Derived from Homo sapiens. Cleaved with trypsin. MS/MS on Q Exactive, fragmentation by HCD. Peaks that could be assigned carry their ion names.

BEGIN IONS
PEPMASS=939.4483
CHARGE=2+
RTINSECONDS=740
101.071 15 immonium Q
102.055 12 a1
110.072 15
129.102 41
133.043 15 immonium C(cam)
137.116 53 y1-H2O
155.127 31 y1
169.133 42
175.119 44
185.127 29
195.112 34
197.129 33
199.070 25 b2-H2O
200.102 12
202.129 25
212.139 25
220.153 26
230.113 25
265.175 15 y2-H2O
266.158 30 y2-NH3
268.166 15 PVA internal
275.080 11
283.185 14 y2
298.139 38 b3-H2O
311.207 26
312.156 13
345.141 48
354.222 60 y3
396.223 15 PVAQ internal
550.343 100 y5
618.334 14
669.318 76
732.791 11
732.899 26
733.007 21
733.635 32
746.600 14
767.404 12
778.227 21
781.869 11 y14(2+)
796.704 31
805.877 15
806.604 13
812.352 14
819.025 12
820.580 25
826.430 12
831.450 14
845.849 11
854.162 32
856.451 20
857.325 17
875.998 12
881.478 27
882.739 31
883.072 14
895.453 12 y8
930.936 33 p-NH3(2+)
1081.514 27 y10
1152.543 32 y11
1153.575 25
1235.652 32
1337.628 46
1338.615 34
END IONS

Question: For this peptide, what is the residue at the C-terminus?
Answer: K, lysine.

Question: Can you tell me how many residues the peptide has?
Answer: The peptide is 17 residues long.

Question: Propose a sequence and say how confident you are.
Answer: ESVC(+57.02)NK(+8.01)ADAESEPVAQK(+8.01)
Posterior probability: 99%

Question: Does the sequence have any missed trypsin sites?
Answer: Zero missed sites.

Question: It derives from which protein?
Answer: Methyl-CpG-binding domain protein 4 (MBD4, O95243), residues 265 to 281.

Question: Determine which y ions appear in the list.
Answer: y1, y2, y3, y5, y8, y10, y11 and y14.

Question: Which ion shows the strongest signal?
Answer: The ion at m/z 550.343 is y5, corresponding to the last 5 residues (PVAQK), charge 1+.